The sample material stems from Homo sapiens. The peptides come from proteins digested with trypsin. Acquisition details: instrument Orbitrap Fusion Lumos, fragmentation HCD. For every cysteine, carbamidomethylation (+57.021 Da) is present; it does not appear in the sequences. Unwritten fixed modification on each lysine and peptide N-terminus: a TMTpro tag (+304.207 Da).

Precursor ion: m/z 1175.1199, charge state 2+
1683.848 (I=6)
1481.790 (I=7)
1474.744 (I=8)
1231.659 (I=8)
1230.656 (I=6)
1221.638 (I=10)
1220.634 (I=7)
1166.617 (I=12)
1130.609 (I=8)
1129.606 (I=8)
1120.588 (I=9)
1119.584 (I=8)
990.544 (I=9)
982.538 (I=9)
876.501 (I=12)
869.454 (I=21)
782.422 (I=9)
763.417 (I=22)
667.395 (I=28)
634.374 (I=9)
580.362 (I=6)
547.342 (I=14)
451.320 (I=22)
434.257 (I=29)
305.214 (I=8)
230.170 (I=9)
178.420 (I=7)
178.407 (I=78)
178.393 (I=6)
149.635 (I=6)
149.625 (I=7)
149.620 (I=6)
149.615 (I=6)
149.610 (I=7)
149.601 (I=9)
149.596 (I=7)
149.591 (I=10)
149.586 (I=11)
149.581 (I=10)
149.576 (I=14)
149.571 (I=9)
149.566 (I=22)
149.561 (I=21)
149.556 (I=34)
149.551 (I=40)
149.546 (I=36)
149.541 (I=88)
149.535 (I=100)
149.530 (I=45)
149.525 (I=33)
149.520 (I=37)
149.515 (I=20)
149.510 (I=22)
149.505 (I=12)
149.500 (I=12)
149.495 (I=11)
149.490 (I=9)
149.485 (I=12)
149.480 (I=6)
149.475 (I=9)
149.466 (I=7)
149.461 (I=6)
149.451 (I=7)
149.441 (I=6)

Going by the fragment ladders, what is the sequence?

Since the precursor at m/z 1175.1199 has charge 2+, its neutral mass is 2348.225 Da.

In the y series, reading runs from the C-terminus and begins at water plus a proton (19.018):
y1 451.320: +432.302 = K(+304.21)
y2 580.362: +129.042 = E
y3 667.395: +87.033 = S
y4 782.422: +115.027 = D
y5 869.454: +87.032 = S
y6 982.538: +113.084 = L/I
y7 1129.606: +147.068 = F
y8 1230.656: +101.050 = T
Going from the last y ion to the whole peptide (MH+): 1118.58 = a gap that this step does not resolve

b series (read from the N-terminus; start 1.007, a proton):
b1 434.257: +433.250 = E with the terminal +304.21
b2 547.342: +113.085 = L/I
b3 634.374: +87.032 = S
b4 763.417: +129.043 = E
b5 876.501: +113.084 = L/I
b6 990.544: +114.043 = N
b7 1119.584: +129.040 = E
b8 1220.634: +101.050 = T

Sequence matched: EISELNETFLSDSEK (theoretical mass 2348.224 Da). The steps do not tell L from I, so the letters chosen there are not shown by the ladders.

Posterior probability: 0.99
Peak assignments:
m/z 451.320: y(1)
m/z 580.362: y(2)
m/z 667.395: y(3)
m/z 782.422: y(4)
m/z 869.454: y(5)
m/z 982.538: y(6)
m/z 1129.606: y(7)
m/z 1230.656: y(8)
m/z 434.257: b(1)
m/z 547.342: b(2)
m/z 634.374: b(3)
m/z 763.417: b(4)
m/z 876.501: b(5)
m/z 990.544: b(6)
m/z 1119.584: b(7)
m/z 1220.634: b(8)
m/z 1166.617: precursor-NH3++
m/z 305.214: cleaved tag
m/z 1120.588: b(7) 13C
m/z 1130.609: y(7) 13C
m/z 1221.638: b(8) 13C
m/z 1231.659: y(8) 13C